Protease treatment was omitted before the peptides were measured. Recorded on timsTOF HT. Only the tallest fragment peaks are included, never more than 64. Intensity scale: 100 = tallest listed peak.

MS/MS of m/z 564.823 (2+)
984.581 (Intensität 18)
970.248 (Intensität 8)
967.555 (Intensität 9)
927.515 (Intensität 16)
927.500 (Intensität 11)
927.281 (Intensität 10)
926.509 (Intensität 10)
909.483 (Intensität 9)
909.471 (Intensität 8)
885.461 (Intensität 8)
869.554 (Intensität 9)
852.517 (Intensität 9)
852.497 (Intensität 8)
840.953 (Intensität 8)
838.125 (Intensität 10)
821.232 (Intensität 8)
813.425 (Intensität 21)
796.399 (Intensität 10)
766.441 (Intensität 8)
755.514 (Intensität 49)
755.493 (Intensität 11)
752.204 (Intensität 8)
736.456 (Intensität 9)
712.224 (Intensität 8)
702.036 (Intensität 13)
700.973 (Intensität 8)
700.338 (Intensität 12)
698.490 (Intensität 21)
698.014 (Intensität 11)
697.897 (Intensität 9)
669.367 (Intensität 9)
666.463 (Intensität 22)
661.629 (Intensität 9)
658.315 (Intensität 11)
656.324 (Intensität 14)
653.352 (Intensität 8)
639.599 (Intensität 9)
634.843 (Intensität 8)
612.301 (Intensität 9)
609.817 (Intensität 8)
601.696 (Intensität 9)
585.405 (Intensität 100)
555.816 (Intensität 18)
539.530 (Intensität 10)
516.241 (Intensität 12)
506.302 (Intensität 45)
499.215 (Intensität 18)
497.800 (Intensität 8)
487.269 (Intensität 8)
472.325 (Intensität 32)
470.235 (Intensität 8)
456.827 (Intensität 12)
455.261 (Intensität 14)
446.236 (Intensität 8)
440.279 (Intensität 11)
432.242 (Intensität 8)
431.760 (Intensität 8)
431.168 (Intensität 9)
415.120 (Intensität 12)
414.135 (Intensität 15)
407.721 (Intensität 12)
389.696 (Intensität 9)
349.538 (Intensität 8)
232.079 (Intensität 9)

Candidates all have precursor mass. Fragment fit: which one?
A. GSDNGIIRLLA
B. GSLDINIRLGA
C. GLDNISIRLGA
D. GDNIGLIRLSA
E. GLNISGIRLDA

A fits best.

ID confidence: near certain
Assigned peaks: 472.325 -> y4+, 555.816 -> prec-H2O++, 585.405 -> y5+, 698.490 -> y6+, 755.514 -> y7+, 796.399 -> b8-NH3+, 813.425 -> b8+, 852.517 -> y8-NH3+, 869.554 -> y8+, 909.483 -> b9-NH3+, 926.509 -> b9+, 967.555 -> y9-NH3+, 984.581 -> y9+